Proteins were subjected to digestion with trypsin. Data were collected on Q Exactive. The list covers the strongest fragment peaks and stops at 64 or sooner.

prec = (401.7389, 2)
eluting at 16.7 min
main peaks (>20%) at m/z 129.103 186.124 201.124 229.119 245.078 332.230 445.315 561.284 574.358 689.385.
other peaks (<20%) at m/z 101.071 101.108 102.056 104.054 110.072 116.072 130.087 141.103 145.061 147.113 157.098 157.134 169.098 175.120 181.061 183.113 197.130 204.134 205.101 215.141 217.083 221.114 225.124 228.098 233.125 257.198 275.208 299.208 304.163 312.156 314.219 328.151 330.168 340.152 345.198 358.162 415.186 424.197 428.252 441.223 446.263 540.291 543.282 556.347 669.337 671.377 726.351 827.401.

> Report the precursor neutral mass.
Computed: 801.463 Da. Method: (m/z − 1.00728) × 2.

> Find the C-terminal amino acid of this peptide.
The residue is lysine (K).

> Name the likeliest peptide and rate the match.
{"LDELGKK": "high"}

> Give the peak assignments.
101.108 imm. K, 102.056 imm. E, 129.103 y1-H2O, 130.087 y1-NH3, 147.113 y1, 186.124 int. GK, 201.124 a2, 217.083 int. DE-CO, 229.119 b2, 245.078 int. DE, 257.198 y2-H2O, 275.208 y2, 299.208 int. LGK, 314.219 y3-H2O, 330.168 a3, 332.230 y3, 340.152 b3-H2O, 345.198 y6 2+, 358.162 b3, 415.186 int. DELG, 428.252 int. ELGK, 445.315 y4, 556.347 y5-H2O, 574.358 y5, 671.377 y6-H2O, 689.385 y6
Probable second peptide in the scan: TMGSTGEVHER [z=3] - 175.120 y1, 304.163 y2, 441.223 y3, 540.291 y4, 669.337 y5, 726.351 y6, 827.401 y7